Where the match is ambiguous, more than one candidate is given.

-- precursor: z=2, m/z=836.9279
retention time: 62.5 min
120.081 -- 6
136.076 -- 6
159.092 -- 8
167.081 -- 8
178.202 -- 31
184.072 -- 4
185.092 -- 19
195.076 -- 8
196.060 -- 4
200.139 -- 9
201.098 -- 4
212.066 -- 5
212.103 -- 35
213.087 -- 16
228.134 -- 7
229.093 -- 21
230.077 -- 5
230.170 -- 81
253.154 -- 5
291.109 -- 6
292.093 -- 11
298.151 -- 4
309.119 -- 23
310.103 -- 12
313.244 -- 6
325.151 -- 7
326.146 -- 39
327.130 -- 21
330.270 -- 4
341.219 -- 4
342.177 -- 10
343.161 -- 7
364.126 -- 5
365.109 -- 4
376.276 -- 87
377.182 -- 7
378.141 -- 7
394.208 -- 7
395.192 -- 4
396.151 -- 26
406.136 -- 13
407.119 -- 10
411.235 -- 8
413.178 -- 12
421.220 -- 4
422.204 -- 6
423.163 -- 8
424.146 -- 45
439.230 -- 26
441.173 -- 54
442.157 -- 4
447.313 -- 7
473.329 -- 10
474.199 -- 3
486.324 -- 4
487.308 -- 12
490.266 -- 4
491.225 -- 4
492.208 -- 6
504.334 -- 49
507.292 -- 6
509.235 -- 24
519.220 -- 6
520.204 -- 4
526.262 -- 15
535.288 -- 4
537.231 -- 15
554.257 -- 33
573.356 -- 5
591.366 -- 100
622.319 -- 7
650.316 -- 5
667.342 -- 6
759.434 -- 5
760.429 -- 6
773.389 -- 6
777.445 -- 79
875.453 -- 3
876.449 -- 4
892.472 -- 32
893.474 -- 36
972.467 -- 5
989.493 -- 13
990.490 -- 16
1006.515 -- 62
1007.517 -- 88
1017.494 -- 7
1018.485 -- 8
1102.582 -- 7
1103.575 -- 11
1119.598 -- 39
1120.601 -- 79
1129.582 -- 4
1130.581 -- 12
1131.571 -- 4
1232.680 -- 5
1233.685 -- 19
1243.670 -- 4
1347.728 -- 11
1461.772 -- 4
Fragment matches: 159.092 -> imm(W), 185.092 -> a2, 195.076 -> b2-H2O, 200.139 -> internal-NL-CO, 201.098 -> internal-NN-CO, 212.103 -> internal-PN, 213.087 -> b2, 228.134 -> internal-NL, 229.093 -> internal-NN, 230.077 -> internal-ND, 230.170 -> tag ion, 309.119 -> b3-H2O, 310.103 -> b3-NH3, 326.146 -> internal-PNN, 327.130 -> b3, 341.219 -> internal-NLL, 342.177 -> internal-NNL, 343.161 -> internal-LND, 376.276 -> y1, 413.178 -> a4, 423.163 -> b4-H2O, 424.146 -> b4-NH3, 439.230 -> internal-PNNL, 441.173 -> b4, 486.324 -> y2-H2O, 487.308 -> y2-NH3, 504.334 -> y2, 526.262 -> a5, 537.231 -> b5-NH3, 554.257 -> b5, 573.356 -> y3-H2O, 591.366 -> y3, 650.316 -> b6-NH3, 667.342 -> b6, 759.434 -> y4-H2O, 777.445 -> y4, 875.453 -> y5-NH3, 876.449 -> y5-NH3+i, 892.472 -> y5, 893.474 -> y5+i, 989.493 -> y6-NH3, 990.490 -> y6-NH3+i, 1006.515 -> y6, 1102.582 -> y7-NH3, 1119.598 -> y7, 1232.680 -> y8
Possible peptides:
1) DPNNLLNDWSQK[TMT6plex] | 99%
Formula: C70[13C]4H114N19[15N]O24 | Measured neutral mass: 1671.841 Da | Order not fixed by the main ion series: D1-P2

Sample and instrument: The sample was taken from Mus musculus. Sample conditions: run type: fraction series; material: liver; genotype: Hlcs floxed; time: 24 h fasted; tmt mix: eGFP-injected control and iCre-injected Hlcs liver knockout; fraction: 15. Peptides were generated by digestion with trypsin. The spectra come from Orbitrap Fusion Lumos, and fragmentation was by HCD.